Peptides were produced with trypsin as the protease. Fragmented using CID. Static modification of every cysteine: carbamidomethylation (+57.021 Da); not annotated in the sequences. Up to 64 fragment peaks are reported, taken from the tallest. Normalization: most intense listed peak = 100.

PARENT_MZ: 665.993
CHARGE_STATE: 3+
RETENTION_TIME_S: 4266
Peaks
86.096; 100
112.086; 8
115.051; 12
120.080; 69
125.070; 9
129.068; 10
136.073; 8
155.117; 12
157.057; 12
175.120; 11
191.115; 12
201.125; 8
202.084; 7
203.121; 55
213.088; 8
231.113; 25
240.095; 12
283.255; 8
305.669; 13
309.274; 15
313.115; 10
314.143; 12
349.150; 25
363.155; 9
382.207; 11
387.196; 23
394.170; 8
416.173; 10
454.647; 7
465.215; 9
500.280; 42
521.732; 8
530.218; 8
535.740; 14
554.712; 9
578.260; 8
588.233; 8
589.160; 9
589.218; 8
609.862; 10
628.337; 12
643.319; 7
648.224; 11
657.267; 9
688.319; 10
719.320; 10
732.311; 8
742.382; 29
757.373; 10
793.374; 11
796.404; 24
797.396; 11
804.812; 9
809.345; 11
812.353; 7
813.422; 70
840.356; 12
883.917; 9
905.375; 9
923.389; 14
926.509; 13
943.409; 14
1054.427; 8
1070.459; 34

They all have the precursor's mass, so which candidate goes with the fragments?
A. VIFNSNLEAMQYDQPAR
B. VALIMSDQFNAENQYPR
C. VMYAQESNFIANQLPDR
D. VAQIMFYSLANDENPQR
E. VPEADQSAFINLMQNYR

C, sequence VMYAQESNFIANQLPDR.

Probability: 0.99
Labelled peaks: y1 = 175.120 | y3 = 387.196 | y4 = 500.280 | y5 = 628.337 | y6 = 742.382 | y7 = 813.422 | y8 = 926.509 | b2 = 231.113 | b4 = 465.215 | b7 = 809.345 | b8 = 923.389 | b9 = 1070.459 | y5-H2O 2+ = 305.669 | y7-NH3 = 796.404 | y13-H2O 2+ = 757.373 | y14-NH3 2+ = 793.374 | b8-H2O = 905.375 | a2 = 203.121 | PD internal = 213.088 | ANQ internal = 314.143 | SNF internal = 349.150 | AQES internal = 416.173 | imm L/I = 86.096 | imm R-NH3 = 112.086 | imm F = 120.080 | imm Y = 136.073